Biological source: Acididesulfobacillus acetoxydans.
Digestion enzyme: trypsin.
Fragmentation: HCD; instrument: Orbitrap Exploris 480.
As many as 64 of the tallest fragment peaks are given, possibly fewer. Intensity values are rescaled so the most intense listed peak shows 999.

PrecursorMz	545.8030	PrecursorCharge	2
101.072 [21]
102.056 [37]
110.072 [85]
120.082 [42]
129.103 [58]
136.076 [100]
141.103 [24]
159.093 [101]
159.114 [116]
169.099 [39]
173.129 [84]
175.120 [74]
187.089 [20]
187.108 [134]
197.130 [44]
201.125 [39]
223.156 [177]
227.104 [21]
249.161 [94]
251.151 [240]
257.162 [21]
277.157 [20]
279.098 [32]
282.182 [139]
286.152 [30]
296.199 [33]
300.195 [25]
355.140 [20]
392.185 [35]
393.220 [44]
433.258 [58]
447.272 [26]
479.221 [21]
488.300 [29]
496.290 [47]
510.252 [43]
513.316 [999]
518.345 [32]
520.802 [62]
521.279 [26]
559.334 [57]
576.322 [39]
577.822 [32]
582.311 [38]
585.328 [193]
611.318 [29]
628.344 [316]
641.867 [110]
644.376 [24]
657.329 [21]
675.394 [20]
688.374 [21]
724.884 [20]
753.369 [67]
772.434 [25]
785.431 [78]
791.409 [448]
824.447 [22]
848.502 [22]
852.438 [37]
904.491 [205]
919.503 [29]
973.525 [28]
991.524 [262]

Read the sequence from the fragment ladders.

The 2+ precursor at m/z 545.8030 corresponds to a neutral mass of 1089.591 Da.

y fragments, read from the C-terminus, starting with one water and one proton (19.018):
y1 175.120: +156.102 = R
y? 513.316: +338.196 = residues not identified by this step
y? 628.344: +115.028 = D
y? 791.409: +163.065 = Y
y? 904.491: +113.082 = L/I
y? 991.524: +87.033 = S
Interval from the last y ion to the full peptide (MH+): 99.07 = V

b ladder, read from the N-terminal end, beginning with a proton (1.007):
b2 187.108: +186.101 = a gap that could be S + V
b3 300.195: +113.087 = L/I

Combined: VSLYD(338.196 Da)R. These steps give only the mass of each gap. Each L may be isoleucine.

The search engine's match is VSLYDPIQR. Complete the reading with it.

- PIQ: calculated 338.195, observed 338.196
Total: 1089.582 Da calculated, 1089.591 Da from the precursor.

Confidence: 0.99
Fragment ions: 175.120 (y1) | 513.316 (y4) | 257.162 (y4++) | 628.344 (y5) | 791.409 (y6) | 904.491 (y7) | 991.524 (y8) | 187.108 (b2) | 300.195 (b3) | 286.152 (y2-NH3) | 496.290 (y4-NH3) | 611.318 (y5-NH3) | 169.099 (b2-H2O) | 282.182 (b3-H2O) | 657.329 (b6-H2O) | 159.114 (a2) | 173.129 (SL-CO internal) | 201.125 (SL internal) | 249.161 (LY-CO internal) | 277.157 (LY internal) | 279.098 (YD internal) | 392.185 (LYD internal) | 101.072 (imm(Q)) | 136.076 (imm(Y))